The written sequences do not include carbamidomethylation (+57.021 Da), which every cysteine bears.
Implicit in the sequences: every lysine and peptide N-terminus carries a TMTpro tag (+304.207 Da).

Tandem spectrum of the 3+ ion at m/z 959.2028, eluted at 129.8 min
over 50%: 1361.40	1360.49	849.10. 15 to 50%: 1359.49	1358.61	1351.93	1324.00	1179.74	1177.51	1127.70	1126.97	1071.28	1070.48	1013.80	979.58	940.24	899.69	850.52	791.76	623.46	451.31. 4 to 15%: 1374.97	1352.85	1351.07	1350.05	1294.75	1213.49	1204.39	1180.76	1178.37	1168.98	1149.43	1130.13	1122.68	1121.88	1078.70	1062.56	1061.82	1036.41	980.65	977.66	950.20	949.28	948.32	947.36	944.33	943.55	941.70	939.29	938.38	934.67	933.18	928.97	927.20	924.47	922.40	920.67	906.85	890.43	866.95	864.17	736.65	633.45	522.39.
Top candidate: SLQCENLKDTVENLTAK, firm
Modified residues: only the fixed ones
Elemental formula: C105[13C]21H214N26[15N]6O40S
Explained intensity: 43%
Backbone bonds with an ion: 13 of 16
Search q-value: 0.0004
Source protein: Sperm-associated antigen 5 (SPAG5, Q96R06)
Location: 835-851
Neutral mass: 2874.587 Da
Labelled peaks: b9 2+ at 849.10, b12 2+ at 1013.80, b14 2+ at 1126.97, y3 at 623.46, y8 at 1179.74, y6 at 979.58, b13 2+ at 1070.48, y5 at 850.52, b8 2+ at 791.76, y1 at 451.31, b11-H2O 2+ at 940.24, b10 2+ at 899.69, b16-H2O 2+ at 1204.39, b11 2+ at 949.28, y2 at 522.39, y10 2+ at 864.17, b16 2+ at 1213.49, y9 at 1294.75, y8 M+1 at 1180.76, b5 at 922.40, y4 at 736.65, b6 at 1036.41, y12 2+ at 977.66, b3 at 633.45, y6 M+1 at 980.65, y7 at 1078.70, y11 2+ at 920.67

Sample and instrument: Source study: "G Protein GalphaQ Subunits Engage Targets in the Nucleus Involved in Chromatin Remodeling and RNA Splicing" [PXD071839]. Sample origin: Homo sapiens. Proximity labeling screen to identify signaling partners of the G protein alpha subunit Galphaq in HEK293A cells using TurboID fused to wild-type or constitutively active (Q209L) Galphaq, with a plasma membrane-targeted TurboID-CaaX as a non-specific control, each in triplicate. Biotinylated proteins were captured by streptavidin and quantified by TMT10plex multiplexed LC-MS/MS. Sample conditions: strain: HEK293A; material: cells; extract: streptavidin pulldown of biotinylated proteins; multiplexed conditions: Galphaq(Q209L)-TurboID, Galphaq(wild type)-TurboID, TurboID-CaaX control. The peptides result from digestion with trypsin. Instrument used: Orbitrap Fusion. Fragmentation used: CID. Expect fragment mass errors of up to 0.5 m/z.